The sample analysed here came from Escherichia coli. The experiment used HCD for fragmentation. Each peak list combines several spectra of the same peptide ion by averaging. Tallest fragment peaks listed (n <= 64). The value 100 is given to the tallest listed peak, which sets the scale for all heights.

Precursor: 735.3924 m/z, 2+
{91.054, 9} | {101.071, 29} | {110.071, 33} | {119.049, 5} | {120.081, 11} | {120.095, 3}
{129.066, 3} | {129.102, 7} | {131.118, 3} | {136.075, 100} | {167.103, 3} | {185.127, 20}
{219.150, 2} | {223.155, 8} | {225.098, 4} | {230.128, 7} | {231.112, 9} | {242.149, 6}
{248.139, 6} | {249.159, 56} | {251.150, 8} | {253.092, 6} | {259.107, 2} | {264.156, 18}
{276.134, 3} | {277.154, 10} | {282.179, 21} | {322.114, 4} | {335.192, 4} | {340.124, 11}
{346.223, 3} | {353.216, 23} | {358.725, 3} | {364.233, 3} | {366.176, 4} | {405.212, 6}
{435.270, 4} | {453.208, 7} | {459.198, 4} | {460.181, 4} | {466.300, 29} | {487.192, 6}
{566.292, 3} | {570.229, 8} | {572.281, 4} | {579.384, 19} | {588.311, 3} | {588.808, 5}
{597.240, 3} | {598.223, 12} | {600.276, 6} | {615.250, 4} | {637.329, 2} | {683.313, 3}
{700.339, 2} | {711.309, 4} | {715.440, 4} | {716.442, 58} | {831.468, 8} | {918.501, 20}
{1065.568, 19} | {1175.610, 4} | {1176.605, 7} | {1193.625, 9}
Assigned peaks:
185.127 y1 +R(+10.01)
282.179 y2 +P
353.216 y3 +A
466.300 y4 +I
579.384 y5 +I
716.442 y6 +H
358.725 y6^2
831.468 y7 +D
918.501 y8 +S
1065.568 y9 +F
1193.625 y10 +Q
277.154 b2 +YI
405.212 b3 +Q
1175.610 y10-H2O
1176.605 y10-NH3
588.311 y10-H2O^2
588.808 y10-NH3^2
249.159 a2
223.155 internal HI-CO
225.098 internal DH-CO
242.149 internal IQ
248.139 internal QF-CO
251.150 internal HI
253.092 internal DH
276.134 internal QF
322.114 internal SDH-H2O
340.124 internal SDH
364.233 internal HII
366.176 internal DHI
435.270 internal HIIA
453.208 internal SDHI
487.192 internal FSDH
101.071 Q immonium
110.071 H immonium
120.081 F immonium
136.075 Y immonium
Top hit: YIQFSDHIIAPR(+10.01)
Estimated probability: 0.99
Theoretical neutral mass: 1468.7702 Da
Explained intensity: 80%
Protein: Metal-binding protein ZinT (zinT, P76344)
Organism: Escherichia coli
Order not fixed by the main ion series: Y1-I2